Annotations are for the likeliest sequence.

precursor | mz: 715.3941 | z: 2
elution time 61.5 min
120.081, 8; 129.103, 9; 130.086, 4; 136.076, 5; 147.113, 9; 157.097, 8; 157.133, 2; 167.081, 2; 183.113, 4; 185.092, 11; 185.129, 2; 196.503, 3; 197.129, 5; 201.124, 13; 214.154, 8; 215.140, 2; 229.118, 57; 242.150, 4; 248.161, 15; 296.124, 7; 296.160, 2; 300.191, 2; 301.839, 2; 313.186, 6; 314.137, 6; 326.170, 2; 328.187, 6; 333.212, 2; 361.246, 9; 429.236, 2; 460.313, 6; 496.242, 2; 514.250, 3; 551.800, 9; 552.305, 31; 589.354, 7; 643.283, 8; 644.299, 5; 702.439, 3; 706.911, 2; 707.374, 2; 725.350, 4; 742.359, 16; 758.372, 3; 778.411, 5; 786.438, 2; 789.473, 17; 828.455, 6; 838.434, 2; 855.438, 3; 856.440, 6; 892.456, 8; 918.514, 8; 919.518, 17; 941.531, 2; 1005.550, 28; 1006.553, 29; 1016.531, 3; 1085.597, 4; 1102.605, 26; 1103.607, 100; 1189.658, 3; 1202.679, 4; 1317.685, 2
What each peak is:
mz,ion
147.113,y1
248.161,y2
361.246,y3
460.313,y4
589.354,y5
702.439,y6
789.473,y7
918.514,y8
1005.550,y9
1102.605,y10
551.800,y10 2+
229.118,b2
328.187,b3
129.103,y1-H2O
130.086,y1-NH3
201.124,a2
300.191,a3
296.124,PSE-H2O internal
314.137,PSE internal
429.236,SLEV internal
514.250,PSESL internal
1006.553,y9 isotope
Top hit: LDVPSESLEVITK (0.99)
Mods: none
Chemical formula: C63H108N14O23
Matched intensity: 47%
Neutral mass: 1428.774 Da
Cleavage: one end was not made by the enzyme
Order not fixed by the main ion series: L1-D2

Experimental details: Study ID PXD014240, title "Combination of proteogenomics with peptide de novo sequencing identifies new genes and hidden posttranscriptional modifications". Species sampled: Sordaria macrospora. The sample: strain: R19027 (wild type); genotype: wild type; genome: PRJNA391581; material: mycelium; time: 7 days; medium: BMM liquid medium; method: trypsin digestion, pH 8. Digestion of the proteins employed trypsin.